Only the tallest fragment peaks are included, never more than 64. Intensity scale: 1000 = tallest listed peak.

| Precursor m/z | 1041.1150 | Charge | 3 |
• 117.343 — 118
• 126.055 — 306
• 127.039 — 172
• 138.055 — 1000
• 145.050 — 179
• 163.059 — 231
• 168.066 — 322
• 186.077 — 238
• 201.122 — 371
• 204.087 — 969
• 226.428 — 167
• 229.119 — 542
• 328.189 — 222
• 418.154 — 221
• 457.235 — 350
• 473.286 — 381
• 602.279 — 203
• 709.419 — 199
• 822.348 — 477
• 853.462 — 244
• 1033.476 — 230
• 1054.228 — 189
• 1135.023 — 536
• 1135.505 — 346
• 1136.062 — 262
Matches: unidentified
Measured neutral mass: 3120.323 Da

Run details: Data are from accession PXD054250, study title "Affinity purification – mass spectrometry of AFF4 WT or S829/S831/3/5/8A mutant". The sample comes from Homo sapiens. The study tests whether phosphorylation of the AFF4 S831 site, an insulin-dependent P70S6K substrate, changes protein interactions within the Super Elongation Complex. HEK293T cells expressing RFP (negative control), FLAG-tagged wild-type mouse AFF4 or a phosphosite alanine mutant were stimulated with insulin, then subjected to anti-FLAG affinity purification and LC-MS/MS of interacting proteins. Conditions of this sample: strain: HEK293T; material: cells; treatment: insulin; dose: 100 nM; time: 30 min; extract: anti-FLAG immunoprecipitation. The digesting enzyme was trypsin. MS/MS acquired on Orbitrap Fusion Lumos. Multiply charged fragments may be listed at their singly charged m/z, since the data were charge-deconvoluted.